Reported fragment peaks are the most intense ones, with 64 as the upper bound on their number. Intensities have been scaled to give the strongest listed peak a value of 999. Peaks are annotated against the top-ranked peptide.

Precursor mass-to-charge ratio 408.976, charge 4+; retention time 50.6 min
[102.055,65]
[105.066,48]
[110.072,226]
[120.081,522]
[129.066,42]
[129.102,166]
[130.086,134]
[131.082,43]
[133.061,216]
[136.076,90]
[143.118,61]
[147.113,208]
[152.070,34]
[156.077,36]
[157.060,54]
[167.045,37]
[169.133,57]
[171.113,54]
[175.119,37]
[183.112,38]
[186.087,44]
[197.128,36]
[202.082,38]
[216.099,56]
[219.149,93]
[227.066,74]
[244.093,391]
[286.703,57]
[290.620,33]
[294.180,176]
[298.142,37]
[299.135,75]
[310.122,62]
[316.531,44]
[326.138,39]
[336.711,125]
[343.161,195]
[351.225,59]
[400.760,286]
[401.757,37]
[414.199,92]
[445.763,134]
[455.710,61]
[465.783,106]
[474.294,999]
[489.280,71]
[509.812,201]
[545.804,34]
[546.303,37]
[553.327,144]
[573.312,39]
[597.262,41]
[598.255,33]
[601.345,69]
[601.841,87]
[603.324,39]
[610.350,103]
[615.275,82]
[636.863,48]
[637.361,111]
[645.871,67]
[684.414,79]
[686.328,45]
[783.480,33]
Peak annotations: 147.113 y1; 286.703 y4++; 351.225 y5++; 400.760 y6++; 474.294 y7++; 316.531 y7+++; 509.812 y8++; 553.327 y9++; 610.350 y10++; 645.871 y11++; 244.093 b2; 343.161 b3; 414.199 b4; 615.275 b6; 129.102 y1-H2O; 130.086 y1-NH3; 684.414 y5-NH3; 783.480 y6-NH3; 465.783 y7-NH3++; 601.345 y10-H2O++; 601.841 y10-NH3++; 636.863 y11-H2O++; 637.361 y11-NH3++; 227.066 b2-NH3; 326.138 b3-NH3; 597.262 b6-H2O; 216.099 a2; 143.118 internal VA-CO; 171.113 internal VA; 186.087 internal AN; 202.082 internal NS; 102.055 Imm-E; 120.081 Imm-F
Candidate sequences:
- DQVANSAFVERLRK - near certain, 99%
Explained intensity: 69%
Bond coverage: 10 of 13
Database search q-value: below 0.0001
From protein: Heat shock protein HSP 90-alpha (Hsp90aa1, P07901)
Organism: Mus musculus
Measured neutral mass: 1631.875 Da
Stretches of unproven order: D1-Q2, R11-R13

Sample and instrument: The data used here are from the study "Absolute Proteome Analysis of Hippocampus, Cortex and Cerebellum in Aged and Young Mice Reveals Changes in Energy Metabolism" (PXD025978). Sample: Mus musculus. Sample details: strain: C57BL/10J; extract: SDS lysate, MED FASP LysC and trypsin digest. The proteins underwent trypsin digestion. These are HCD spectra acquired on Q Exactive HF.